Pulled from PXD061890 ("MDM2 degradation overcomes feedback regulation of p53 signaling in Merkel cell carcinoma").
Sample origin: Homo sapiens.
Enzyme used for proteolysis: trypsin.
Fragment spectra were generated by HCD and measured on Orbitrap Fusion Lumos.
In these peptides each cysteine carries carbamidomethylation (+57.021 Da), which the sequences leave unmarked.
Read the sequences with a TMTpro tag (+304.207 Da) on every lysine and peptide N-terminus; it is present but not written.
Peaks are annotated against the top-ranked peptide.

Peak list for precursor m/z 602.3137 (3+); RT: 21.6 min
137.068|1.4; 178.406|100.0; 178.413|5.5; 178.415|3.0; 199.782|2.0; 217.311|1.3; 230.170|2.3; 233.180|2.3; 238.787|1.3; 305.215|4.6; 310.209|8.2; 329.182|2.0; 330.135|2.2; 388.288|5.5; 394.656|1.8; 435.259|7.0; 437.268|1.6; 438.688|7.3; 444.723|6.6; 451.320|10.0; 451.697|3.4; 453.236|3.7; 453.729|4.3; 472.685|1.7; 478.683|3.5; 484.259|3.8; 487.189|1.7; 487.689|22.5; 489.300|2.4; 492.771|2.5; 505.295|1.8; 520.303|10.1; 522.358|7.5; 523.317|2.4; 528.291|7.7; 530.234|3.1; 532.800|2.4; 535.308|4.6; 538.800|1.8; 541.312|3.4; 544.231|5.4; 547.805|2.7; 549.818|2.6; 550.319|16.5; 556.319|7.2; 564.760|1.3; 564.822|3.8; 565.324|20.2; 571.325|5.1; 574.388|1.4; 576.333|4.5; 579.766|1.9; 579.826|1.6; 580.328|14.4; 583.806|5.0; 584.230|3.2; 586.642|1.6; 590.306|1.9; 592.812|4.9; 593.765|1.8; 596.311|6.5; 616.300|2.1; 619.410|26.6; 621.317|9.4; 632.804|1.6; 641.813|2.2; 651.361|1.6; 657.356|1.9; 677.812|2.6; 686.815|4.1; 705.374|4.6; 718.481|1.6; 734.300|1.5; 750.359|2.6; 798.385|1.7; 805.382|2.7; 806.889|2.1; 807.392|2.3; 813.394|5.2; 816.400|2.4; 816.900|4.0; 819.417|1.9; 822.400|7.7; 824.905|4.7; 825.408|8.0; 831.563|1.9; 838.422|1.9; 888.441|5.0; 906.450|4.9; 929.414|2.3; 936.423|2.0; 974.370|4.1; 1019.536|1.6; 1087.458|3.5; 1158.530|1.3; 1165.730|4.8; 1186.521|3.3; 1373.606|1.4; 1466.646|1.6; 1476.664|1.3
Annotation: 451.320 (y1 +K) | 522.358 (y2 +A) | 619.410 (y3 +P) | 310.209 (y3(2+)) | 718.481 (y4 +V) | 831.563 (y5 +L) | 492.771 (y6(2+) +D(+37.95)) | 528.291 (y7(2+) +A) | 592.812 (y8(2+) +E) | 621.317 (b3 +NSD) | 750.359 (b4 +E) | 974.370 (b6 +AD(+37.95)) | 1087.458 (b7 +L) | 1186.521 (b8 +V) | 484.259 (y6-17(2+)) | 583.806 (y8-18(2+)) | 641.813 (y9-17(2+)) | 1158.530 (a8) | 596.311 (p-18(3+)) | 305.215 (tag ion)
What it could be:
- NSDEADLVPAK and a calcium ion in place of two protons (+37.947 Da), position not fixed by the fragments (prob. 0.90)
Protein: Chromobox protein homolog 1 (CBX1, P83916)